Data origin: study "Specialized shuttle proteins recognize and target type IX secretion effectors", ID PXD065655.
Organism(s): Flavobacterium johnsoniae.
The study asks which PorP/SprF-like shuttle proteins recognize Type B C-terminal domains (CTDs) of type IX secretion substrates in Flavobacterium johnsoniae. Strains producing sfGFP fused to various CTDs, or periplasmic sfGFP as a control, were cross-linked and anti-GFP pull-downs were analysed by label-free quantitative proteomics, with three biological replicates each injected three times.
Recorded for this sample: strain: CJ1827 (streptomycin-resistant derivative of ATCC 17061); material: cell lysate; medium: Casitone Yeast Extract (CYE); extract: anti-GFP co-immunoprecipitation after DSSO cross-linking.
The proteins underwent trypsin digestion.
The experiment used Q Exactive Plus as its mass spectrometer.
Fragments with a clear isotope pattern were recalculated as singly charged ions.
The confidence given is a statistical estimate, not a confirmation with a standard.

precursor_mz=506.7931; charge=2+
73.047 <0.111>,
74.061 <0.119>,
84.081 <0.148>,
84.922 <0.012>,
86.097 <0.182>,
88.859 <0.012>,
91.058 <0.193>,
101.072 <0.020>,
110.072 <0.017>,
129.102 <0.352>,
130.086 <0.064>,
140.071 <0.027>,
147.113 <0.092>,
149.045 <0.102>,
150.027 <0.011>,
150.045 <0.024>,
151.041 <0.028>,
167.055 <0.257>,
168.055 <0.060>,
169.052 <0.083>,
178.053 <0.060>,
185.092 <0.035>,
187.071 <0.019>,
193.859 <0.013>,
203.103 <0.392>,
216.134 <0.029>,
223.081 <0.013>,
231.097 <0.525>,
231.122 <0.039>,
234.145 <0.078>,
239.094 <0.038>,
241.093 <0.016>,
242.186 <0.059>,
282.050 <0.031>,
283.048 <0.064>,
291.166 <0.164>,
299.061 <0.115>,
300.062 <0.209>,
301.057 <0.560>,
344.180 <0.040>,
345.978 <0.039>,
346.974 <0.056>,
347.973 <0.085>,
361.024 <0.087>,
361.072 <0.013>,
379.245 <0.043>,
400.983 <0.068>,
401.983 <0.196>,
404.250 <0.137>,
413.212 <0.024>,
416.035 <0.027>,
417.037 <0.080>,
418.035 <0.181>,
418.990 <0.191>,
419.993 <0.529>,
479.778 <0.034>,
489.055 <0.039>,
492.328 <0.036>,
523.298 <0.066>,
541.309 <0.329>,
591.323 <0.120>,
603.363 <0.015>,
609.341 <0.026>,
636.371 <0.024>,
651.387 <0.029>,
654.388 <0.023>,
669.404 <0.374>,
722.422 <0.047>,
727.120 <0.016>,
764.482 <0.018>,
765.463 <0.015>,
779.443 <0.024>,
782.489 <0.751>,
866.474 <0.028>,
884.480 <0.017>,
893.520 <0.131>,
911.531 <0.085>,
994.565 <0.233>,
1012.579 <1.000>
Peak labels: y(1) = 147.11, y(2) = 234.15, y(3) = 291.17, y(4) = 404.25, y(5) = 541.31, y(6) = 669.40, y(7) = 782.49, y(8) = 911.53, b(2) = 231.10, b(3) = 344.18, b(5) = 609.34, b(6) = 722.42, b(7) = 779.44, b(8) = 866.47, y(1)-H2O = 129.10, y(1)-NH3 = 130.09, y(2)-H2O = 216.13, y(5)-H2O = 523.30, y(7)-H2O = 764.48, y(7)-NH3 = 765.46, y(8)-H2O = 893.52, b(5)-H2O = 591.32, a(1) = 74.06, a(2) = 203.10, p = 1012.58, int. IK = 242.19, int. IKH = 379.25, int. IKHI = 492.33, immonium K-NH3 = 84.08, immonium L/I = 86.10, immonium H = 110.07
Putative peptide: TEIKHIGSK - 0.99
PTMs: none | Calculated mass: 1011.5713 Da | Error: +0.3 ppm | Share of listed intensity explained: 57% | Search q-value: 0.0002 | Neutral mass: 1011.572 Da | Order not shown by the fragments: none